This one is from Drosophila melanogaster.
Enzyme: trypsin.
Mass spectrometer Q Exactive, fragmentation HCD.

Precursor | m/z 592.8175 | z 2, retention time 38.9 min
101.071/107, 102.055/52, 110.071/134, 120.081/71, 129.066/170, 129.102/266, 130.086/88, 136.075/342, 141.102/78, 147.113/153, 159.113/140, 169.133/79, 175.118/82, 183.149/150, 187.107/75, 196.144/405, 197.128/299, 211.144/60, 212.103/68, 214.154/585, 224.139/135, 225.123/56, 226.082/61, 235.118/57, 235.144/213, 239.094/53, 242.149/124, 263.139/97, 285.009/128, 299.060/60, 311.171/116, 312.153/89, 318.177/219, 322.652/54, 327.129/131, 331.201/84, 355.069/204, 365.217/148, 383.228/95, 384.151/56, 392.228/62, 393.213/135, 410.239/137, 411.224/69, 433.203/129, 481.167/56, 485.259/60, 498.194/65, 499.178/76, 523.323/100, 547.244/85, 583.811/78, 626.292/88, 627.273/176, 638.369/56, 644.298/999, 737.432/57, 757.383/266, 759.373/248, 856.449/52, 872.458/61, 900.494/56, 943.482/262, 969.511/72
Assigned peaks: [(147.113, "y1"), (318.177, "y3"), (433.203, "y4"), (547.244, "y5"), (644.298, "y6"), (322.652, "y6 2+"), (757.383, "y7"), (856.449, "y8"), (943.482, "y9"), (242.149, "b2"), (129.102, "y1-H2O"), (130.086, "y1-NH3"), (626.292, "y6-H2O"), (627.273, "y6-NH3"), (224.139, "b2-H2O"), (225.123, "b2-NH3"), (311.171, "b3-H2O"), (312.153, "b3-NH3"), (410.239, "b4-H2O"), (411.224, "b4-NH3"), (523.323, "b5-H2O"), (101.071, "a1"), (214.154, "a2"), (583.811, "precursor-H2O 2+"), (159.113, "internal-SV-CO"), (183.149, "internal-LP-CO"), (187.107, "internal-SV"), (211.144, "internal-LP"), (212.103, "internal-PN"), (327.129, "internal-PND"), (384.151, "internal-PNDG"), (498.194, "internal-PNDGN")]
ID: QISVLPNDGNK
Chance of being right: 0.99
Modifications: none
Molecular formula: C50H85N15O18
Monoisotopic mass: 1183.6197 Da
Share of listed intensity explained: 57%
Backbone bonds with an ion: 8 of 10
Protein's organism: Drosophila melanogaster
Order taken from the database: Q1-I2, G9-N10